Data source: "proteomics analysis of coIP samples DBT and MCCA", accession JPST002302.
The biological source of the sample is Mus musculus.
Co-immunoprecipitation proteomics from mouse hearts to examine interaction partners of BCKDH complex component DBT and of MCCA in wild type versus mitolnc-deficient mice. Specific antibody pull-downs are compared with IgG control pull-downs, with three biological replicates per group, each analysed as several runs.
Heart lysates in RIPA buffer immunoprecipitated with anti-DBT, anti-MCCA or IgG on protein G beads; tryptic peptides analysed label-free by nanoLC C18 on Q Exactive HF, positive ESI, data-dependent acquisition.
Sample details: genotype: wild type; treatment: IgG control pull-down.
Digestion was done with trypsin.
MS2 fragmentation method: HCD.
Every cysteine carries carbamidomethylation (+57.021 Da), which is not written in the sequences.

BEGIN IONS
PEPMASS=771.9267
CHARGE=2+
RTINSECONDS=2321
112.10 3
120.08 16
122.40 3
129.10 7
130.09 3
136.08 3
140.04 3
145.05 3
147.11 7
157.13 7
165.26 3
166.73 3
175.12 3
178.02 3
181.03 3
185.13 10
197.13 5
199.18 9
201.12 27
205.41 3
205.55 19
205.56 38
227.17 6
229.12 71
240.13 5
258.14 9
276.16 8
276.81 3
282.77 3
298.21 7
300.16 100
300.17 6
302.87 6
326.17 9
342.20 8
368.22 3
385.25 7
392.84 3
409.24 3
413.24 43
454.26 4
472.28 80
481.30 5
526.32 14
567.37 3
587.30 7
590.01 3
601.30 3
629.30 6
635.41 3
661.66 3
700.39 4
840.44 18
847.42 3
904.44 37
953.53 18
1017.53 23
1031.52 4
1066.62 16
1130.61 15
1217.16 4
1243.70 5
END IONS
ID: DLAILLGM(ox)LDPVEK - 0.99
Molecular formula: C69H119N15O22S
Theoretical neutral mass: 1541.8375 Da
Error: +0.9 ppm
Intensity explained: 76%
Cleavages seen: 11 of 13
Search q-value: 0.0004
From protein: Peroxiredoxin-6 (Prdx6, O08709)
Location: 109-122
Organism: Mus musculus
Residues whose order the peaks leave open: D1-L2, P11-V12
Explained peaks: 300.16 = b3; 472.28 = y4; 229.12 = b2; 413.24 = b4; 904.44 = y8; 201.12 = a2; 1017.53 = y9; 840.44 = y8-64; 953.53 = y9-64; 1066.62 = y10-64; 1130.61 = y10; 526.32 = b5; 185.13 = internal LA; 199.18 = internal IL-28; 326.17 = internal LDP; 258.14 = y2-18; 276.16 = y2; 157.13 = internal LA-28; 298.21 = internal LAI; 147.11 = y1; 129.10 = y1-18; 385.25 = a4; 587.30 = y5; 227.17 = internal IL; 1243.70 = y11; 197.13 = internal PV; 454.26 = y4-18; 700.39 = y6; 130.09 = y1-17; 847.42 = y7